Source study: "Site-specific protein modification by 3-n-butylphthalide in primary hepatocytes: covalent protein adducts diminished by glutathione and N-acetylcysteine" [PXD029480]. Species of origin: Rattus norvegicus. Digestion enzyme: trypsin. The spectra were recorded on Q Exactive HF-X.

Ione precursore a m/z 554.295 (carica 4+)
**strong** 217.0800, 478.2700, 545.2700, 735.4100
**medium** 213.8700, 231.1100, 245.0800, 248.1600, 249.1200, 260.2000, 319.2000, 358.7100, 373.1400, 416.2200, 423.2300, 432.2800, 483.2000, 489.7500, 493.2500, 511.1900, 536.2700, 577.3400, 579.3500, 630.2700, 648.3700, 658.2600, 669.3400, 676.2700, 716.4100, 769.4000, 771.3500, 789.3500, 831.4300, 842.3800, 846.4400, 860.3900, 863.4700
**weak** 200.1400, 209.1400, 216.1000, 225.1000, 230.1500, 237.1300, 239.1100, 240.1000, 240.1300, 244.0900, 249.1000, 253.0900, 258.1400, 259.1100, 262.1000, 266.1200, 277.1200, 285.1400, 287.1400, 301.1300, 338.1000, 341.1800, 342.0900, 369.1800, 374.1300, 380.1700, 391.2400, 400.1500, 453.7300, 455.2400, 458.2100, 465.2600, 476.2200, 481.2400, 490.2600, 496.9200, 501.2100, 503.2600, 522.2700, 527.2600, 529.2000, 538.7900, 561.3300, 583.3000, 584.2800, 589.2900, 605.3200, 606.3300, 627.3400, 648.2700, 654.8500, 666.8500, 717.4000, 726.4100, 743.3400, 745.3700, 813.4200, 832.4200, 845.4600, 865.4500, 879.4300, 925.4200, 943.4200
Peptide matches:
- HQNLIYHVAFHQVHTLEK | strong, 85%
- HQNLIYHVAFQHVHTLEK | very weak, 5%
Molecular formula: C102H152N30O26
Calculated monoisotopic mass: 2213.1494 Da
Cleavages seen: 10 of 17
Precursor neutral mass: 2213.151 Da
Order not shown by the fragments: H1-Q2, F10-Q12, H14-K18
Identified fragments, assuming the first: 493.2500 b_4+; 769.4000 b_6+; 453.7300 b_7++; 606.3300 b_5+; 258.1400 y_2-H2O+; 266.1200 b_2+; 627.3400 y_5+; 380.1700 b_3+; 249.1000 b_2-NH3+; 237.1300 y_4-NH3++; 605.3200 y_10++; 538.7900 b_9++; 654.8500 y_11++; 496.9200 b_12+++; 476.2200 b_4-NH3+; 726.4100 y_6+; 503.2600 b_8++